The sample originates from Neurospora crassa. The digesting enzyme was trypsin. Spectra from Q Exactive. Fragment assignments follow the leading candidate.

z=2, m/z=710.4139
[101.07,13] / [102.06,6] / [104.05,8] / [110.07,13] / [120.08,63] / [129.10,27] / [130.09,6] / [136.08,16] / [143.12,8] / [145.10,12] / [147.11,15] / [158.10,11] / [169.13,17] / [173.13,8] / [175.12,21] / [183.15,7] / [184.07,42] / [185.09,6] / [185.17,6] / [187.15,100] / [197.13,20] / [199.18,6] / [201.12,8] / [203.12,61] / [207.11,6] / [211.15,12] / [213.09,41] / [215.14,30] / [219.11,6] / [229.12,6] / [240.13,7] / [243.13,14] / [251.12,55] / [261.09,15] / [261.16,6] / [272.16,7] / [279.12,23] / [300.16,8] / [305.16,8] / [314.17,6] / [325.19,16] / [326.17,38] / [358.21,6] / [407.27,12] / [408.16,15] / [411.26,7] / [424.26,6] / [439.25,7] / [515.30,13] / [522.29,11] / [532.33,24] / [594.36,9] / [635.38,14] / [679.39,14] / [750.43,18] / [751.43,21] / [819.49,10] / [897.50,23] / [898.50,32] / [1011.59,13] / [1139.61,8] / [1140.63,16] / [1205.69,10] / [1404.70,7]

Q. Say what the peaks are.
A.
102.06,Imm-E
120.08,Imm-F
129.10,y1-H2O
130.09,y1-NH3
147.11,y1
187.15,a2
197.13,b2-H2O
215.14,b2
272.16,b3
314.17,int. LEA
407.27,y3
522.29,y4
635.38,y5
819.49,y7
1205.69,y11

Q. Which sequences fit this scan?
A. TLGSLEALLDFLK
Est. probability: 99%

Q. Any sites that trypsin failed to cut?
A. No missed cleavages.

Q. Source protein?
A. Eukaryotic translation initiation factor 5B (NCU05270, Q7S829), residues 865 to 877.

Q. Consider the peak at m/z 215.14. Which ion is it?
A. m/z 215.14 is due to b2, that is, the first 2 residues (TL), charge 1+.

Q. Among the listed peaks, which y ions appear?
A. y1, y3, y4, y5, y7 and y11.